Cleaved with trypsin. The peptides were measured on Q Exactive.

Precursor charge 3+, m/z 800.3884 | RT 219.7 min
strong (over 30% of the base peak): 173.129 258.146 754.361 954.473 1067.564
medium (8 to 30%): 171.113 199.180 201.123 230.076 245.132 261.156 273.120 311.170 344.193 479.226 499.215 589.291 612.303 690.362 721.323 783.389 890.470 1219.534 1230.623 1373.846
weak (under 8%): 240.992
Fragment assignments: y2 = 261.156 | y4 = 479.226 | y6 = 754.361 | y8 = 954.473 | y9 = 1067.564 | b2 = 171.113 | b7 = 721.323 | b12 = 1219.534 | y3-CH4SO = 344.193 | y6-CH4SO = 690.362 | b4-H2O = 311.170 | int VT-CO = 173.129 | int VT = 201.123 | int ND = 230.076 | int VTG = 258.146 | int TGN = 273.120 | int PETGN = 499.215 | int PETGNI = 612.303
What it could be:
1. AVTGYNDPETGNIISLFQAM[+15.9949]NK [high, 90%]
PTMs: oxidation on M20
Molecular formula: C104H163N27O36S
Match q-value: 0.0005
Order taken from the database: A1-V2, T3-D7, P8-N12, S15-L16, F17-Q18, A19-M20, N21-K22